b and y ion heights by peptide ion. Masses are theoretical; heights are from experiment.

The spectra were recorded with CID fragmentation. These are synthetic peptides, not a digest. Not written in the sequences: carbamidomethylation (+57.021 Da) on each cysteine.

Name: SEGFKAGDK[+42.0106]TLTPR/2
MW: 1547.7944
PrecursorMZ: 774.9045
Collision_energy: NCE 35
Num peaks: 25
272.172 8 y2
274.103 8 b3
373.219 10 y3
421.172 7 b4
486.303 5 y4
549.267 5 b5
564.822 22 y10^2
587.351 10 y5
620.304 18 b6
638.356 6 y11^2
666.867 42 y12^2
677.325 2 b7
731.388 3 y13^2
757.457 74 y6
792.352 32 b8
872.484 9 y7
929.505 75 y8
962.458 4 b9
1000.542 100 y9
1063.505 2 b10
1128.637 19 y10
1176.589 10 b11
1275.706 1 y11
1277.637 12 b12
1332.727 2 y12

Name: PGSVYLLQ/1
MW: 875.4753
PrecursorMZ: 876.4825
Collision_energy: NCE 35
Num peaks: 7
341.182 6 b4
373.245 1 y3
504.245 17 b5
536.308 6 y4
617.329 54 b6
730.413 100 b7
779.430 2 y7

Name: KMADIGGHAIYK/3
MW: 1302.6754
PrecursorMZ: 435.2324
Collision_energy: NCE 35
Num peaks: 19
147.113 4 y1
310.176 4 y2
316.182 3 y5^2
344.692 6 y6^2
373.203 8 y7^2
405.700 6 b8^2
423.260 8 y3
429.745 100 y8^2
441.219 2 b9^2
446.207 12 b4
487.259 4 y9^2
494.297 6 y4
497.761 4 b10^2
522.777 8 y10^2
559.291 5 b5
579.292 9 b11^2
588.298 29 y11^2
688.378 4 y6
745.399 6 y7

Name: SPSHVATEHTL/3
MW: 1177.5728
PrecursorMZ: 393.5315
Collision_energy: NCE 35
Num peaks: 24
132.102 16 y1
185.092 13 b2
205.095 2 b4^2
233.150 14 y2
254.629 17 b5^2
272.124 3 b3
290.148 48 b6^2
300.653 8 y5^2
336.172 10 y6^2
340.672 7 b7^2
385.706 13 y7^2
409.183 23 b4
454.235 3 y8^2
473.723 24 b9^2
497.751 100 y9^2
499.251 8 y4
508.251 10 b5
524.246 14 b10^2
546.278 47 y10^2
579.289 2 b6
600.299 47 y5
671.336 21 y6
770.404 2 y7
809.379 1 b8

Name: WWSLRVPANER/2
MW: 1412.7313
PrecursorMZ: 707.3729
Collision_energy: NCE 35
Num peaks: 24
304.162 4 y2
343.185 2 y6^2
373.166 11 b2
414.729 11 b6^2
418.204 2 y3
421.236 4 y7^2
460.198 7 b3
477.778 7 y8^2
489.242 5 y4
521.294 14 y9^2
555.796 2 b9^2
573.282 2 b4
586.294 78 y5
614.333 8 y10^2
620.317 5 b10^2
685.363 100 y6
729.383 30 b5
828.452 24 b6
841.464 2 y7
925.504 2 b7
996.541 10 b8
1041.580 4 y9
1110.584 13 b9
1239.627 65 b10

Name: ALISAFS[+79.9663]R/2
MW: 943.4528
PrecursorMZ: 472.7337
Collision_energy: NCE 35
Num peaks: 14
175.119 4 y1
185.128 38 b2
298.213 28 b3
342.117 8 y2
380.673 57 y6^2
385.245 15 b4
437.215 4 y7^2
456.282 17 b5
489.186 20 y3
560.223 20 y4
603.350 4 b6
647.255 100 y5
760.339 63 y6
770.348 1 b7